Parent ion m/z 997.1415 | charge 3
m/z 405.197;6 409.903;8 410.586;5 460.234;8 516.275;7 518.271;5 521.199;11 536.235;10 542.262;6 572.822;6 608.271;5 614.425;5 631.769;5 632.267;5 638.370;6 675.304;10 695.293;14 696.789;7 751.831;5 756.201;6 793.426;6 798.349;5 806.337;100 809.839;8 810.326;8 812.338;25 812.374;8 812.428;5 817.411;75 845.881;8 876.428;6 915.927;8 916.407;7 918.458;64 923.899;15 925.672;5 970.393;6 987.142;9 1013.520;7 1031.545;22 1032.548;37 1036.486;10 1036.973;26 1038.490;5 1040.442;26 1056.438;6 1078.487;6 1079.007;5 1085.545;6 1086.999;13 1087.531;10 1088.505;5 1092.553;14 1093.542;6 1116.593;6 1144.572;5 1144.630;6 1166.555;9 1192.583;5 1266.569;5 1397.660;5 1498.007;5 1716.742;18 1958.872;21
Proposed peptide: EGVEM[Oxidation]IMPGDNAELDVELITPIAMEEK, likely; or EGVEMIM[Oxidation]PGDNAELDVELITPIAMEEK, long shot
Protein's organism: Caulobacter vibrioides
Assigned peaks, taking the likeliest candidate: 405.197 = y3; 536.235 = y4; 817.411 = y7; 918.458 = y8; 1031.545 = y9; 516.275 = y9²⁺; 1144.630 = y10; 572.822 = y10²⁺; 1092.553 = y20²⁺; 675.304 = b6; 806.337 = b7; 1716.742 = b16; 1958.872 = b18; 1013.520 = y9-H2O; 542.262 = internal-PIAME

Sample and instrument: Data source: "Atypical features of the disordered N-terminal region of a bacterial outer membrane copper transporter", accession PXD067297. Organism: Caulobacter vibrioides NA1000. Recorded for this sample: strain: NA1000; medium: PYE. The protease used was trypsin. Data acquired on timsTOF Pro.